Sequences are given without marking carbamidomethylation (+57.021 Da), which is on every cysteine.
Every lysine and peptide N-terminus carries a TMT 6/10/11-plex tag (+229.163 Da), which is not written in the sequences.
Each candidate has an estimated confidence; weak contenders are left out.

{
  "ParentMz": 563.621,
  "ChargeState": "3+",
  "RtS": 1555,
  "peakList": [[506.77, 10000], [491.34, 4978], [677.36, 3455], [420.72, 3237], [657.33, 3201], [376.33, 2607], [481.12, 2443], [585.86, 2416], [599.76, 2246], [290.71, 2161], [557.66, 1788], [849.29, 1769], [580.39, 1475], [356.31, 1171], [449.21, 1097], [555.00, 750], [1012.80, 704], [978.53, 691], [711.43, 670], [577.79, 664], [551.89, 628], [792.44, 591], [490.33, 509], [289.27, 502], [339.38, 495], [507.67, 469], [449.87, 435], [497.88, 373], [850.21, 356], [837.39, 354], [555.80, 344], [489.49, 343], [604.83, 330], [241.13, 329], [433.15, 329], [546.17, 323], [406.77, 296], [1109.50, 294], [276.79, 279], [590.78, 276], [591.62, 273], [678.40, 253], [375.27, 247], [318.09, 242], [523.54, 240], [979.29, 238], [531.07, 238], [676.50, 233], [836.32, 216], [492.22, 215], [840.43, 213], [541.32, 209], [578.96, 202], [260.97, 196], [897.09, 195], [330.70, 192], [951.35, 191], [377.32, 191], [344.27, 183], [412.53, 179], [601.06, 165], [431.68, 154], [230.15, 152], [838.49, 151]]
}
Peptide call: NHVMEGDWDK
Reliability: almost certain
Also possible: none
Modifications: only the fixed ones; Chemical formula: C68[13C]8H115N17[15N]2O22S; Matched intensity: 72%; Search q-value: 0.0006; Precursor neutral mass: 1687.841 Da; Order taken from the database: none
Matched peaks:
376.33  y1
491.34  y2
677.36  y3
792.44  y4
849.29  y5
978.53  y6
1109.50  y7
604.83  y8++
344.27  b1
241.13  b2++
580.39  b3
290.71  b3++
711.43  b4
356.31  b4++
840.43  b5
420.72  b5++
506.77  b7++
599.76  b8++
657.33  b9++
449.21  b6++ or y9+++
557.66  parent-H2O+++
377.32  y1 iso1
492.22  y2 iso1
678.40  y3 iso1
850.21  y5 iso1

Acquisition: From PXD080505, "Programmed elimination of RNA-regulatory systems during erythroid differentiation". The study covers Homo sapiens and Mus musculus. The sample was digested using trypsin. Fragment ions were generated by CID. The fragment scans are low resolution (about ±0.5 m/z).